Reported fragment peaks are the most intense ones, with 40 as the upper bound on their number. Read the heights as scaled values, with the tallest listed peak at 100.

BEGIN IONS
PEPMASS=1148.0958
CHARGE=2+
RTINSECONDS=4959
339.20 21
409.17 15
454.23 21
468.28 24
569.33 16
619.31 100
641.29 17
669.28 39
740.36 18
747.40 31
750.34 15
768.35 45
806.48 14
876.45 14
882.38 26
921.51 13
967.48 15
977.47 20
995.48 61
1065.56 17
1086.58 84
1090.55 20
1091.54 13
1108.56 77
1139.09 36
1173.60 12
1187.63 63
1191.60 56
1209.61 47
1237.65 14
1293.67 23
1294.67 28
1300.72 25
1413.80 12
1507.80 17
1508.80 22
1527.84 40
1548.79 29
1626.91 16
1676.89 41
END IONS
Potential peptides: {"ESVTDHVNLITPLEKPLQN[Deamidated]F": 0.75, "ESVTDHVNLITPLEKPLQ[Deamidated]NF": 0.20}
Too few site-determining ions to place the modification firmly.
Protein match: Serum amyloid P-component (APCS, P02743)
Residues: 33-52
Protein's organism: Homo sapiens
Observed mass: 2294.177 Da
Matched peaks, assuming the first:
  339.20 internal PLQ
  409.17 y3
  454.23 internal PLQN[Deamidated]
  468.28 internal PLEK
  619.31 y5
  641.29 a6
  669.28 b6
  740.36 a7
  747.40 y6
  750.34 b7-H2O
  768.35 b7
  876.45 y7
  967.48 a9
  977.47 b9-H2O
  995.48 b9
  1065.56 b19++
  1086.58 y9
  1090.55 b10-H2O
  1091.54 b10-NH3
  1108.56 b10
  1139.09 p-H2O++
  1187.63 y10
  1191.60 b11-H2O
  1209.61 b11
  1300.72 y11
  1413.80 y12
  1527.84 y13
  1548.79 b14
  1626.91 y14
  1676.89 b15

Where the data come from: Sample: Homo sapiens. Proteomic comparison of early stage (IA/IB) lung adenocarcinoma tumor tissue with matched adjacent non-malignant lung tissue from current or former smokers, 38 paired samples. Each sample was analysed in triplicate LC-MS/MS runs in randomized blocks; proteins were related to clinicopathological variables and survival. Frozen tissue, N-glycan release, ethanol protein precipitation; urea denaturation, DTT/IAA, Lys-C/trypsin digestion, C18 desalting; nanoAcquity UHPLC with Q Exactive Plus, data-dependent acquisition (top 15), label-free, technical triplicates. Experimental condition: material: lung tissue; clinical group: adjacent non-malignant lung tissue; method: nanoLC-MS/MS, Q Exactive Plus, data-dependent, label-free. The spectra were recorded with HCD fragmentation.